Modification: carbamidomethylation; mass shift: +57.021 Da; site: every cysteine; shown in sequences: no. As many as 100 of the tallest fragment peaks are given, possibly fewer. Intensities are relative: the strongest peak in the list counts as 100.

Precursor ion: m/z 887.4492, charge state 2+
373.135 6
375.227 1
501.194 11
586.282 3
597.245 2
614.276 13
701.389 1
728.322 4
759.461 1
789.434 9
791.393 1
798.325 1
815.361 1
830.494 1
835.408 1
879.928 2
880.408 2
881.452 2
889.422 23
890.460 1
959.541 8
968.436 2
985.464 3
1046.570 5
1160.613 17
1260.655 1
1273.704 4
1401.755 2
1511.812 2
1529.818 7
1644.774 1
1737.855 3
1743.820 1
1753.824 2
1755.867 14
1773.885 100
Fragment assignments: 375.227 y3 +VEK | 789.434 y6 +EK(hib)A | 959.541 y8 +AV | 1046.570 y9 +S | 1160.613 y10 +N | 1273.704 y11 +I | 1401.755 y12 +Q | 701.389 y12++ | 1529.818 y13 +Q | 373.135 b3 +DEQ | 501.194 b4 +Q | 614.276 b5 +I | 728.322 b6 +N | 815.361 b7 +S | 985.464 b9 +AV | 1511.812 y13-H2O | 597.245 b5-NH3 | 798.325 b7-NH3 | 968.436 b9-NH3 | 586.282 a5 | 1773.885 parent
Best hit: DEQQINSAVEK(hib)AVEK
Reliability: fairly confident, 90%
Next best: none
PTMs: hydroxyisobutyrylation on K11
Elemental formula: C74H124N20O30
Monoisotopic mass: 1772.8792 Da
Mass error: +2.6 ppm
Bonds covered: 8 of 14
Neutral mass: 1772.884 Da
Residues whose order the peaks leave open: D1-E2, A8-V9, E10-A12, V13-K15

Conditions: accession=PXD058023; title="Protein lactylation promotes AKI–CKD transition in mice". The origin of the sample is Mus musculus. Sample conditions: material: kidney. The protease used was trypsin. MS instrument: timsTOF Pro. These are deconvoluted peaks, so an ion of higher charge, the precursor included, can appear at its 1+ m/z.